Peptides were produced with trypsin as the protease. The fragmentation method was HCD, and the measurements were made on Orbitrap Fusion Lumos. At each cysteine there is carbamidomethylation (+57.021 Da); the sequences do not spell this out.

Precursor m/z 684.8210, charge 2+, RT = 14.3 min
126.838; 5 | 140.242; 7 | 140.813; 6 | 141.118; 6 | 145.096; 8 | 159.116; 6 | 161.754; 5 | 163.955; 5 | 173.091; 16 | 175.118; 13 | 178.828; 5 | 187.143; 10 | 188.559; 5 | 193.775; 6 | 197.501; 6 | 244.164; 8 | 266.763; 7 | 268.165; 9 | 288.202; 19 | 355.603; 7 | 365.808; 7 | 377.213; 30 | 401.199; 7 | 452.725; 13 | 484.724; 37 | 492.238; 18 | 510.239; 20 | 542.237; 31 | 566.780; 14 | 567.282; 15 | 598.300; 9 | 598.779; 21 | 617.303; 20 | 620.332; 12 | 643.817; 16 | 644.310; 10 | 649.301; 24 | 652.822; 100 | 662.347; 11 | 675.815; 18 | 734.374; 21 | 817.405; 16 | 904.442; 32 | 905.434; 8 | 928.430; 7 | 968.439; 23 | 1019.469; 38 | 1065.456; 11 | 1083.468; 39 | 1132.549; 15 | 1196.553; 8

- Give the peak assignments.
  [(175.118, "y1"), (377.213, "y3"), (492.238, "y4"), (620.332, "y5"), (734.374, "y6"), (968.439, "y8"), (484.724, "y8++"), (1083.468, "y9"), (542.237, "y9++"), (1196.553, "y10"), (598.779, "y10++"), (649.301, "y11++"), (173.091, "b2"), (401.199, "b4"), (904.442, "y8-CH4SO"), (452.725, "y8-CH4SO++"), (1019.469, "y9-CH4SO"), (1065.456, "y9-H2O"), (510.239, "y9-CH4SO++"), (1132.549, "y10-CH4SO"), (566.780, "y10-CH4SO++"), (617.303, "y11-CH4SO++"), (268.165, "b3-H2O"), (928.430, "b9-CH4SO"), (145.096, "a2"), (652.822, "p-CH4SO++"), (675.815, "p-H2O++"), (567.282, "y10-CH4SO++ isotope")]

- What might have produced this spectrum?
  ATIDSM[+15.9949]NKDTTR (confident)

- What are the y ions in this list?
  y1, y3, y4, y5, y6, y8, y9, y10 and y11.